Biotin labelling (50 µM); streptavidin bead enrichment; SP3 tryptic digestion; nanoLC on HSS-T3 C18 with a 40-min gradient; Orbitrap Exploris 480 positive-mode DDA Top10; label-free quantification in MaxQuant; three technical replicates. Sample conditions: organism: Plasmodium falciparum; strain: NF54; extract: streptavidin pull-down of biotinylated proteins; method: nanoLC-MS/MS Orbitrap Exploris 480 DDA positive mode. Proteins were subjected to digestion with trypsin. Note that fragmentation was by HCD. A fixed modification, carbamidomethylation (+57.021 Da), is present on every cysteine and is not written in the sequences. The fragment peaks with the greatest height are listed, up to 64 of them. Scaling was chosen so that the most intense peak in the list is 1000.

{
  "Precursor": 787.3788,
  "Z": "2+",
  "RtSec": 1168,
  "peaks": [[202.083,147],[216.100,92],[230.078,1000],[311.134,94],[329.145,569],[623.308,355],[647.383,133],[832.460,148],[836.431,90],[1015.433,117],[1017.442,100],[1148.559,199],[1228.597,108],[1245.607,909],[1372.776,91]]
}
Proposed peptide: NDVPSNDNASSLNVK, 0.90
Modifications: none; Molecular formula: C63H104N20O27; Calculated monoisotopic mass: 1572.7380 Da; Intensity explained: 88%; Cleavages seen: 5 of 14; Measured neutral mass: 1572.743 Da; Order not fixed by the main ion series: N1-D2, S5-D7, N8-A9, S10-K15
Annotated peaks: a2 (202.083), b2 (230.078), b3-H2O (311.134), b3 (329.145), y12++ (623.308), y6 (647.383), y8 (832.460), y11 (1148.559), y12-NH3 (1228.597), y12 (1245.607)